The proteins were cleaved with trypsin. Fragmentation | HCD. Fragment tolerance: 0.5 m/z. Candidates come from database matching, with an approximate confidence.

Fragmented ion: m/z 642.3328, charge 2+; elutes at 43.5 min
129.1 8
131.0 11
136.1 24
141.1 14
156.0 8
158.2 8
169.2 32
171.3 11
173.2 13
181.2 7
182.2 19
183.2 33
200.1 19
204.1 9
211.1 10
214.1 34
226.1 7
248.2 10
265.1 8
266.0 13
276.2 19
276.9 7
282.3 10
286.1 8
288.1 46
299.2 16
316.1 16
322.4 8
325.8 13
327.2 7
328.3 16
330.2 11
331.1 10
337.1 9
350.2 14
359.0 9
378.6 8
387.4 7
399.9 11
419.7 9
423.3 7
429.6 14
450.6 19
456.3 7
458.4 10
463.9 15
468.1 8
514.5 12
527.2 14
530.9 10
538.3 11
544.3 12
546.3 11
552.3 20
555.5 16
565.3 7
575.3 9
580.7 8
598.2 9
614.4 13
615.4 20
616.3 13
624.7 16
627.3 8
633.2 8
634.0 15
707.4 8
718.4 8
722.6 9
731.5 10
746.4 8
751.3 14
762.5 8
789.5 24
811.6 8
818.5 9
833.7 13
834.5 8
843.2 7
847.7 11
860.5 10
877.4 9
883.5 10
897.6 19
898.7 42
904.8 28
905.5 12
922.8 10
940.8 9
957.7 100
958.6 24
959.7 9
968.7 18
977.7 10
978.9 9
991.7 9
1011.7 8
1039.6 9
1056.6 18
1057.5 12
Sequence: GGVIPAATEPTDR [90%]
Monoisotopic mass: 1282.6517 Da | Precursor mass error: -0.5 ppm | Matched intensity: 15% | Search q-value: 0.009 | Measured neutral mass: 1282.651 Da | Order not fixed by the main ion series: G1-V3, T8-R13
Fragment ions: 957.7 (y9), 214.1 (b3), 789.5 (y7), 958.6 (y9 13C), 860.5 (y8), 718.4 (y6), 327.2 (b4)